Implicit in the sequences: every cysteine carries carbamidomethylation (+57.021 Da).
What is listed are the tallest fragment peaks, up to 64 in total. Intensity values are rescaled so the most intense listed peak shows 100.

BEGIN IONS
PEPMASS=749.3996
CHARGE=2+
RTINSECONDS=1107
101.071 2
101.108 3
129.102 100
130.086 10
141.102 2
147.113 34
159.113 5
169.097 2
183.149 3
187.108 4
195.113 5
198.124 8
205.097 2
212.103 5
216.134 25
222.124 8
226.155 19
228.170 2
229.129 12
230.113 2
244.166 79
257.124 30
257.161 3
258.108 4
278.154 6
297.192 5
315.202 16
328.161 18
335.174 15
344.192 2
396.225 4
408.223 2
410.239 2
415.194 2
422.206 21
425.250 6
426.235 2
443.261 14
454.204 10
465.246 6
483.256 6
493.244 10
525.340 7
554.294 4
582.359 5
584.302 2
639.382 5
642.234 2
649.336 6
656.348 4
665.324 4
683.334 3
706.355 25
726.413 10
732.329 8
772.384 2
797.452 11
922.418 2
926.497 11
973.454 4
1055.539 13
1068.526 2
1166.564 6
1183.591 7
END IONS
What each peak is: {"147.113": "y1 +K", "244.166": "y2 +P", "525.340": "y5 +PLA", "582.359": "y6 +G", "639.382": "y7 +G", "726.413": "y8 +S", "797.452": "y9 +A", "926.497": "y10 +E", "1055.539": "y11 +E", "656.348": "y13^2 +KQ", "187.108": "b2 +VS", "315.202": "b3 +K", "443.261": "b4 +Q", "772.384": "b7 +EEA", "973.454": "b10 +SGG", "1183.591": "b12 +PL", "129.102": "y1-H2O", "130.086": "y1-NH3", "226.155": "y2-H2O", "169.097": "b2-H2O", "297.192": "b3-H2O", "425.250": "b4-H2O", "426.235": "b4-NH3", "554.294": "b5-H2O", "683.334": "b6-H2O", "1166.564": "b12-NH3", "159.113": "a2", "198.124": "int(SK-H2O)", "212.103": "int(GGP)", "216.134": "int(SK)", "230.113": "int(QE-CO)", "257.161": "int(KQ)", "258.108": "int(QE)", "344.192": "int(SKQ)", "101.071": "imm Q", "101.108": "imm K"}
Peptide call: VSKQEEASGGPLAPK
Chance of being right: 0.99
Alternative assignments: -
PTMs: none
Elemental formula: C64H108N18O23
Calculated mass: 1496.7835 Da
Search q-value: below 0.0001
Source protein: Vasodilator-stimulated phosphoprotein (Vasp, P70460)
Taxon: Mus musculus

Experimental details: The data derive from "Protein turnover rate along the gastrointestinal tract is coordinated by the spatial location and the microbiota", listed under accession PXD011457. Sample origin: Mus musculus. Experimental condition: fraction: SAX fraction pH 11. Enzyme used for proteolysis: trypsin. For these spectra the fragmentation method was HCD.